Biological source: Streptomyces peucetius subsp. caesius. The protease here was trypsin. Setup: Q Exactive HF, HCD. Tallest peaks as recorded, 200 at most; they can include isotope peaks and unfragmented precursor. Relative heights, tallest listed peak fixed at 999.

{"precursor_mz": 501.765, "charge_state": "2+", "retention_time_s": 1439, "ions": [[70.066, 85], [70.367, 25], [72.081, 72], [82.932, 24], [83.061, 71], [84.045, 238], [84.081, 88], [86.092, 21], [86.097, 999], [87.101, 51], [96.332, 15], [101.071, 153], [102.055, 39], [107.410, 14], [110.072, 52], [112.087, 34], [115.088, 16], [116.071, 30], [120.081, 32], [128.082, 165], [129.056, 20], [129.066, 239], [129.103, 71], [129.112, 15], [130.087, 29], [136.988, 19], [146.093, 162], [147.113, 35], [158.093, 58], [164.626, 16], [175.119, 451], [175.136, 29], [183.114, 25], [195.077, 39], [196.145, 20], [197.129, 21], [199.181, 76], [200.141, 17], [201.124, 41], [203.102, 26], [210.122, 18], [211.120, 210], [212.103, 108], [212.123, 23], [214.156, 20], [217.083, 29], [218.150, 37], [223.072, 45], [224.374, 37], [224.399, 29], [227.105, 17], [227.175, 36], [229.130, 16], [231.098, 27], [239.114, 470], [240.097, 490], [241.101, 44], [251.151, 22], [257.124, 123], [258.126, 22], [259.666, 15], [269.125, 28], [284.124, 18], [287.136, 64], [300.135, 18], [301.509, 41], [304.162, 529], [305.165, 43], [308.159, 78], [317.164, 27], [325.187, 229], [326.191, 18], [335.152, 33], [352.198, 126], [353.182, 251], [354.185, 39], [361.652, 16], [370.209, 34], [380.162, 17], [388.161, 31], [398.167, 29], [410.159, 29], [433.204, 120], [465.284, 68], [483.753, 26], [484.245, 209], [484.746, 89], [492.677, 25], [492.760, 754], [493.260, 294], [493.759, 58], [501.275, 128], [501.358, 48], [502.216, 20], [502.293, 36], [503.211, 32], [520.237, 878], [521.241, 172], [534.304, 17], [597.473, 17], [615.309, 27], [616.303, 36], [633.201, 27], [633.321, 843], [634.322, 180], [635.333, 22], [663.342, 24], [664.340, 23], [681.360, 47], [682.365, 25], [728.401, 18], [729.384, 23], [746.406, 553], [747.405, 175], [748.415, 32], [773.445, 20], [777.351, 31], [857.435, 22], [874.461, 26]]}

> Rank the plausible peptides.
QQILSEER
Est. probability: 0.99

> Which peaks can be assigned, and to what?
84.045	imm(E-H2O)
86.097	imm(L/I)
87.101	imm(L/I) 13C
101.071	a_1
102.055	imm(E)
112.087	imm(R-NH3)
129.112	imm(R)
158.093	y_1-NH3
175.119	y_1
183.114	int. LS-H2O
199.181	int. IL-CO
201.124	int. LS
217.083	int. SE
227.175	int. IL
229.130	a_2
239.114	b_2-H2O
240.097	b_2-NH3
241.101	b_2-NH3 13C
257.124	b_2
258.126	b_2 13C
287.136	y_2-NH3
304.162	y_2
305.165	y_2 13C
308.159	y_5-H2O++
317.164	y_5++
352.198	b_3-H2O
353.182	b_3-NH3
354.185	b_3-NH3 13C
370.209	b_3
433.204	y_3
465.284	b_4-H2O
492.760	precursor-H2O++
493.260	precursor-H2O++ 13C
493.759	precursor-H2O++ 13C2
520.237	y_4
521.241	y_4 13C
615.309	y_5-H2O
633.321	y_5
634.322	y_5 13C
681.360	b_6-H2O
682.365	b_6-H2O 13C
728.401	y_6-H2O
729.384	y_6-NH3
746.406	y_6
747.405	y_6 13C
748.415	y_6 13C2
857.435	y_7-NH3
874.461	y_7

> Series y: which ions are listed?
y1, y2, y3, y4, y5, y6 and y7.

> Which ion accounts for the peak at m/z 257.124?
m/z 257.124, ion b_2, the first 2 residues (QQ), charge 1+.

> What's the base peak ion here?
At m/z 86.097: imm(L/I), corresponding to the immonium ion of leucine or isoleucine.